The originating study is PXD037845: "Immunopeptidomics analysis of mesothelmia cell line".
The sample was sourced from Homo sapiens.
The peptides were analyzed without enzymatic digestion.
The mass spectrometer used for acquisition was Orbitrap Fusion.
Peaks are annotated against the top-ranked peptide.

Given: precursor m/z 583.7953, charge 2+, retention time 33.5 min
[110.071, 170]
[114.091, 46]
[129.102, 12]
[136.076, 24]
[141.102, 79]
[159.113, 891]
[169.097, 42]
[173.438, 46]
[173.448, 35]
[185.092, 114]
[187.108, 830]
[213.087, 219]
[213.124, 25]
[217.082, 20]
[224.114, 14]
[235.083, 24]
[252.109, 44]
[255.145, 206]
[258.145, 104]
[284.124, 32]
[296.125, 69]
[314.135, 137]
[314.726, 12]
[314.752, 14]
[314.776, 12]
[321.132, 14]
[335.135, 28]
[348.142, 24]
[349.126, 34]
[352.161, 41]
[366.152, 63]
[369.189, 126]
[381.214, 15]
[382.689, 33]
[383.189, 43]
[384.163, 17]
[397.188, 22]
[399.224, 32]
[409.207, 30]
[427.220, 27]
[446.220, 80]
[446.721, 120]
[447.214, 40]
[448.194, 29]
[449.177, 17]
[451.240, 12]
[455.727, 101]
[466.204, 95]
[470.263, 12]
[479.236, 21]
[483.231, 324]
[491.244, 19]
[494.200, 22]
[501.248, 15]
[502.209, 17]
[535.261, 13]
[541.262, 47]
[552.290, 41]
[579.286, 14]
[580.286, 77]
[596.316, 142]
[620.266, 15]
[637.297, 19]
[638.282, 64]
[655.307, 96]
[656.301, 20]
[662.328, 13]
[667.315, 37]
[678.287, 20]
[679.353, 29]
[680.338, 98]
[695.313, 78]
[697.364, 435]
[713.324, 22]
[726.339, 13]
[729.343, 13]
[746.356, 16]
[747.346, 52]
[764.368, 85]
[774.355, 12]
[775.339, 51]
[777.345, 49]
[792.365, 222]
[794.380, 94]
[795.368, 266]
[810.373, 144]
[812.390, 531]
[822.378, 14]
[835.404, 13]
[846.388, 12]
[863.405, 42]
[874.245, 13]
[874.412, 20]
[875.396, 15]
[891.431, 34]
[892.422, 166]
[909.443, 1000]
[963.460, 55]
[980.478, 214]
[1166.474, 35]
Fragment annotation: 255.15 y_2 +HV, 369.19 y_3 +N, 483.23 y_4 +N, 596.32 y_5 +I, 697.36 y_6 +T, 812.39 y_7 +D, 909.44 y_8 +P, 980.48 y_9 +A, 187.11 b_2 +SV, 258.15 b_3 +A, 352.16 y_3-NH3, 466.20 y_4-NH3, 579.29 y_5-NH3, 679.35 y_6-H2O, 680.34 y_6-NH3, 794.38 y_7-H2O, 795.37 y_7-NH3, 891.43 y_8-H2O, 892.42 y_8-NH3, 446.22 y_8-H2O^2, 963.46 y_9-NH3, 169.10 b_2-H2O, 159.11 a_2, 185.09 int(PD-CO), 213.09 int(PD), 217.08 int(DT), 224.11 int(NH-CO), 252.11 int(NH), 284.12 int(APD), 296.13 int(PDT-H2O), 314.14 int(PDT), 366.15 int(NNH), 427.22 int(PDTI), 479.24 int(INNH), 541.26 int(PDTIN), 655.31 int(PDTINN), 110.07 imm(H)
Assignment: SVAPDTINNHV
Posterior probability: 99%
Mods: none | Precursor error: +2.8 ppm | Matched intensity: 75% | Bonds covered: 8 of 10 | Protein: Nuclear receptor-binding protein (NRBP1, Q9UHY1) | Location: 220-230 | Organism: Homo sapiens